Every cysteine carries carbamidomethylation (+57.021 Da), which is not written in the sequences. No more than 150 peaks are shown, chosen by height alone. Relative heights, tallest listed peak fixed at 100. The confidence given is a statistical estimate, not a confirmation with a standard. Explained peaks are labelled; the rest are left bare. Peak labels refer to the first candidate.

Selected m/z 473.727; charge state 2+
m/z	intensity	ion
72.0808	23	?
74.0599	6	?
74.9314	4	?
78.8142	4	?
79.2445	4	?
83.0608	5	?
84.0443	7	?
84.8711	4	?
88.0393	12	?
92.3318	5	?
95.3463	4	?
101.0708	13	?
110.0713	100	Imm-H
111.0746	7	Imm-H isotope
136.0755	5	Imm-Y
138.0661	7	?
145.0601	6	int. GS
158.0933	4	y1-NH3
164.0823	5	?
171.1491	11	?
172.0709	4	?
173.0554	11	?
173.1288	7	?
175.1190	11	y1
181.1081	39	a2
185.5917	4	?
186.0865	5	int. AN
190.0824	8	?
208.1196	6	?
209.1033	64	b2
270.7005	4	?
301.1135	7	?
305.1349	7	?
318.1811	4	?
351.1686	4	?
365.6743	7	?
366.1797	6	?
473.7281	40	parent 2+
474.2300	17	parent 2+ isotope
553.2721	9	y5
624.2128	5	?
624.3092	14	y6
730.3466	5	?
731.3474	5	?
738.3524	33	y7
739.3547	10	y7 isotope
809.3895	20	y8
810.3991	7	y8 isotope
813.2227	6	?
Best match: HANAGSAYR (confidence 0.99)
Mods: none
Monoisotopic mass: 945.4417 Da
Intensity explained: 64%
Precursor neutral mass: 945.439 Da
Order not shown by the fragments: G5-Y8

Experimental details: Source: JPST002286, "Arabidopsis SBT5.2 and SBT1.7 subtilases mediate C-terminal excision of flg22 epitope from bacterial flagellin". The sample: organism: Arabidopsis thaliana; strain: Columbia; material: native 2D gel piece of submerged culture medium; genotype: wild type; medium: B5 liquid medium with 1% sucrose; extract: in-gel Lys-C/trypsin digest. Proteolytic enzyme: trypsin. Fragmentation was carried out by HCD, with Q Exactive as the instrument.